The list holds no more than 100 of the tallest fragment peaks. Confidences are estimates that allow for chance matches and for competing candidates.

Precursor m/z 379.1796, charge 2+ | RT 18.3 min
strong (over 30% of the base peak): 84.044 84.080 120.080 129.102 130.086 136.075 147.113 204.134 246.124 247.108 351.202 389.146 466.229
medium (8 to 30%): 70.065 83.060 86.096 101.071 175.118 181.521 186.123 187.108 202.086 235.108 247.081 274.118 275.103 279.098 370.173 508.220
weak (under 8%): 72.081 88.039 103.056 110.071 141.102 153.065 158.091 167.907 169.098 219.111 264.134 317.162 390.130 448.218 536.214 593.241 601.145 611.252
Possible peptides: {"SFGDFGK": "99%"}
Theoretical neutral mass: 756.3443 Da
Mass error: +0.5 ppm
Explained intensity: 57%
Cleavages seen: 5 of 6
Protein match: Protein phosphatase 2C domain-containing protein (TGME49_201520, S8GES5)
Protein positions: 236-242
Identified fragments:
204.13 y2
84.08 imm K-NH3
120.08 imm F
129.10 y1-H2O
351.20 y3
147.11 y1
130.09 y1-NH3
389.15 b4-H2O
466.23 y4
235.11 b2
186.12 y2-H2O
370.17 precursor-H2O^2+
274.12 b3-H2O
187.11 y2-NH3
536.21 b5-H2O
611.25 b6
448.22 y4-H2O
264.13 a3
88.04 imm D

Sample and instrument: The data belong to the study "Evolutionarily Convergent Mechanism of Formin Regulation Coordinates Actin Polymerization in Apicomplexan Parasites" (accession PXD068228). In terms of species, the sample is from Toxoplasma gondii ME49. Recorded for this sample: strain: ME49; extract: in-gel tryptic digest. Protease used: trypsin. Data acquired on Orbitrap Eclipse.